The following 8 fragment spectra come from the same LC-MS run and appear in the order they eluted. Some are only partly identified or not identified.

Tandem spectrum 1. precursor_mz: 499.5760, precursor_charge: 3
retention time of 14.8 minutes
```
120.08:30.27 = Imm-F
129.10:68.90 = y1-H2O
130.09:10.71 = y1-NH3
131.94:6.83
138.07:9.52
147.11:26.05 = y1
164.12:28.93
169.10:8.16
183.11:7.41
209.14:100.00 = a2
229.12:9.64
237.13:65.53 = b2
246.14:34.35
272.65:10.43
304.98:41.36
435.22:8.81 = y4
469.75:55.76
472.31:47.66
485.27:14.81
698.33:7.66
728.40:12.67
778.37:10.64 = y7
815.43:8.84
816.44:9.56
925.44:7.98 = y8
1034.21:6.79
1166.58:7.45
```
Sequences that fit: {"HVPTHFSQQNSSK": "90%"}
Elemental formula: C64H97N21O21 | Bond coverage: 5 of 12

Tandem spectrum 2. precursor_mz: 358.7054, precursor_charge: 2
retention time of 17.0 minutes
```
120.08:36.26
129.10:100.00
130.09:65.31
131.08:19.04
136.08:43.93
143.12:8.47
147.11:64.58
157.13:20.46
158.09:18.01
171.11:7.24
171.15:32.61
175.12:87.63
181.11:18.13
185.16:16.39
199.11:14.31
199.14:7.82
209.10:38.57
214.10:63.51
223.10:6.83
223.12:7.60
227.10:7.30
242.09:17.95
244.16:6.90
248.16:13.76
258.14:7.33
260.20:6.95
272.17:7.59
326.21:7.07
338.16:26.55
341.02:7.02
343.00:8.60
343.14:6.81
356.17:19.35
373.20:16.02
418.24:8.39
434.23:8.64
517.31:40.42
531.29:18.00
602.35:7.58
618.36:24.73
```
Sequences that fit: not identified

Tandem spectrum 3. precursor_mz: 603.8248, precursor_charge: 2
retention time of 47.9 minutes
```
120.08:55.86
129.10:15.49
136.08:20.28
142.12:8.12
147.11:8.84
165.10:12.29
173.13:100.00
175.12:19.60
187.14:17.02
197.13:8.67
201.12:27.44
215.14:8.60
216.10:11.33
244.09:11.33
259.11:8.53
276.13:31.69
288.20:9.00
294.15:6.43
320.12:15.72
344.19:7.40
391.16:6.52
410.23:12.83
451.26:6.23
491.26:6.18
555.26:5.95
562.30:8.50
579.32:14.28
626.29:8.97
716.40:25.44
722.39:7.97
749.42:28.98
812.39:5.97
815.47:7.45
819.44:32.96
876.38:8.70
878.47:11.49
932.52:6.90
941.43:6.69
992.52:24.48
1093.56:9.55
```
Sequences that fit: no reliable match

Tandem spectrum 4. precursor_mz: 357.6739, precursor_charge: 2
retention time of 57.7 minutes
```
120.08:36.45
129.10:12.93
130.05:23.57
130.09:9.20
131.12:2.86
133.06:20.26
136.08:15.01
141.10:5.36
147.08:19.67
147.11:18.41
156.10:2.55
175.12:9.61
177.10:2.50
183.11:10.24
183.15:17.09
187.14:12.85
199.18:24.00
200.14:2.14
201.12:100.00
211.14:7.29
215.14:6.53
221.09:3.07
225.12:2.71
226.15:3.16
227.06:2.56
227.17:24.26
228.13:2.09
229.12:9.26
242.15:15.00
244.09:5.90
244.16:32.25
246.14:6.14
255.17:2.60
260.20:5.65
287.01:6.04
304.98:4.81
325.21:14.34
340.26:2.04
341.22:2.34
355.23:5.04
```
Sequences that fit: no peptide assigned

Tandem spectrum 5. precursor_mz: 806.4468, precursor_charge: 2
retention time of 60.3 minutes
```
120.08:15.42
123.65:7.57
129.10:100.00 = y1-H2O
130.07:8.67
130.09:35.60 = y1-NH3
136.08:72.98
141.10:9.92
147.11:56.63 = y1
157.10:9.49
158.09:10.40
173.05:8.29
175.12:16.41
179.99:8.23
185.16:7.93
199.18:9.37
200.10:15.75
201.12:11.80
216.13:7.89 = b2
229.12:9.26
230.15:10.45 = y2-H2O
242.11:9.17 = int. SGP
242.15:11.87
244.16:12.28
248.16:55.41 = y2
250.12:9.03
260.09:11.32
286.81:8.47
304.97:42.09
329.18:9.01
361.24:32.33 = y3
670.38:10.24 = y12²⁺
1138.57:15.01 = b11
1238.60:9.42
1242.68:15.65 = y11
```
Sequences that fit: {"KSGPPSVEDLQILTK": "98%"}
Elemental formula: C71H122N18O24 | Bond coverage: 7 of 14

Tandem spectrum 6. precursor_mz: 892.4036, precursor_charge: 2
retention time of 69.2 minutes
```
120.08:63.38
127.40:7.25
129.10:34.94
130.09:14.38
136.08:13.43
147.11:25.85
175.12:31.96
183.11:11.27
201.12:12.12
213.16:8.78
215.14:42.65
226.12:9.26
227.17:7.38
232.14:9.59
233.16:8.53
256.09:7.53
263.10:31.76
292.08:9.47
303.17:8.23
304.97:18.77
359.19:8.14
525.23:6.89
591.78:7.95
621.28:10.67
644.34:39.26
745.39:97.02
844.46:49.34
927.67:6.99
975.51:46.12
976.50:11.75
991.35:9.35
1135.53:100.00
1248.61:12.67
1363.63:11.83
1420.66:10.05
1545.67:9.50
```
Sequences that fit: unknown

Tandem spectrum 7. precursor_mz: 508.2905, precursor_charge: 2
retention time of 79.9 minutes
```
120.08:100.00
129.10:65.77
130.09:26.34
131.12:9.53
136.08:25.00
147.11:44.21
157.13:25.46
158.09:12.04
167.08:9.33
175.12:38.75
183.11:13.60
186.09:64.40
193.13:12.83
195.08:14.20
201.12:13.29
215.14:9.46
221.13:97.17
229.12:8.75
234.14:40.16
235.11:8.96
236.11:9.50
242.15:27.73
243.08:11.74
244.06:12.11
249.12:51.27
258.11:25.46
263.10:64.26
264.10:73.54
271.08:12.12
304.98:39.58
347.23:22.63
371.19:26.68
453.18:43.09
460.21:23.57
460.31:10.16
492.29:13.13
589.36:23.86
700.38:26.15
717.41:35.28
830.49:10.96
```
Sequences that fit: no peptide assigned

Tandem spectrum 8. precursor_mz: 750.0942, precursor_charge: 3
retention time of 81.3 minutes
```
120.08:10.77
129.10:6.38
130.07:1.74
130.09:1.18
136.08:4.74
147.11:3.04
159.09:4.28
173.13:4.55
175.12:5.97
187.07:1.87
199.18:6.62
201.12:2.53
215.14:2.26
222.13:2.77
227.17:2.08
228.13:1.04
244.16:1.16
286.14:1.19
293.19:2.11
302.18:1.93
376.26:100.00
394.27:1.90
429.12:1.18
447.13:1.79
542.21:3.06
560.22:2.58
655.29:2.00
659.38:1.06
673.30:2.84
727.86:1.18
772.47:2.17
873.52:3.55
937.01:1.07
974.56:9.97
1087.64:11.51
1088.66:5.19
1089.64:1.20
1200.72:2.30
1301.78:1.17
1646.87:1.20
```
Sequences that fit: no confident match

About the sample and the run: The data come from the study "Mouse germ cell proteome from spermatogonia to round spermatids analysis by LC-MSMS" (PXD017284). The sample material stems from Mus musculus. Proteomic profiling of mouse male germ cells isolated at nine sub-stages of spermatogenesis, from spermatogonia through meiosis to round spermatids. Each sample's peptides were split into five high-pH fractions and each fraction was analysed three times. The sample: material: male germ cells; fraction: fraction 3. Enzyme: trypsin. MS/MS on Q Exactive HF, fragmentation by HCD.